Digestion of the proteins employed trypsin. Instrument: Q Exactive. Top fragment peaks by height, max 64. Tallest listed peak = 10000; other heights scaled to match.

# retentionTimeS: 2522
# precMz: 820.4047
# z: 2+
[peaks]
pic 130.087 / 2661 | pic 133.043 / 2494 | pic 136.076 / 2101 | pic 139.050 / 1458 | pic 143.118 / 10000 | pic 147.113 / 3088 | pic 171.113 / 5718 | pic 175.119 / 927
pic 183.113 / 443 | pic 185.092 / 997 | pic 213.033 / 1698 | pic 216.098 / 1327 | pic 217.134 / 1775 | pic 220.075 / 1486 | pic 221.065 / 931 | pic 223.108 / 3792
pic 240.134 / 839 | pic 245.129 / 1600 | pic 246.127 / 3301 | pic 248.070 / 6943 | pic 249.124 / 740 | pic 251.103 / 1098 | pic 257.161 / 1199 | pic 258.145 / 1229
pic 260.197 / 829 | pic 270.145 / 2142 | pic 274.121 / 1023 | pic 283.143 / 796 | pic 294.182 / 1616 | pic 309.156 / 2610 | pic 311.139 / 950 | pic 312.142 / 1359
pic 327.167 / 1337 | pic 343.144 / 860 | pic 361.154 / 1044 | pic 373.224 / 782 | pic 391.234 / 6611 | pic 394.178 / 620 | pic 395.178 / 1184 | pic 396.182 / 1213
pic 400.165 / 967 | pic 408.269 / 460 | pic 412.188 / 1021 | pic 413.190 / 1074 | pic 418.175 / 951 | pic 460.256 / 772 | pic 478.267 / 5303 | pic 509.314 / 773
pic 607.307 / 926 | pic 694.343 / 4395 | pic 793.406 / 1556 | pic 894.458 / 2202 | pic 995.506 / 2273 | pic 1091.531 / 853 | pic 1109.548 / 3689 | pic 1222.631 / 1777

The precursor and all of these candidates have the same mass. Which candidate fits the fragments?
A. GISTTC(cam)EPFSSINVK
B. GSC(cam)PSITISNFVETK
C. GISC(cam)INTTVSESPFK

Candidate C, GISC(cam)INTTVSESPFK.

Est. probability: 0.99
Assigned peaks: 130.087 -> y1-17, 133.043 -> immonium C(cam), 143.118 -> a2, 147.113 -> y1, 171.113 -> b2, 185.092 -> internal SP, 216.098 -> internal NT, 217.134 -> internal PF-28, 220.075 -> internal SC(cam)-28, 240.134 -> b3-18, 245.129 -> internal PF, 246.127 -> internal C(cam)I-28, 248.070 -> internal SC(cam), 258.145 -> b3, 274.121 -> internal C(cam)I, 294.182 -> y2, 343.144 -> internal ISC(cam)-18, 361.154 -> internal ISC(cam), 373.224 -> y3-18, 391.234 -> y3, 400.165 -> b4-18, 418.175 -> b4, 460.256 -> y4-18, 478.267 -> y4, 607.307 -> y5, 694.343 -> y6, 793.406 -> y7, 894.458 -> y8, 995.506 -> y9, 1091.531 -> y10-18, 1109.548 -> y10, 1222.631 -> y11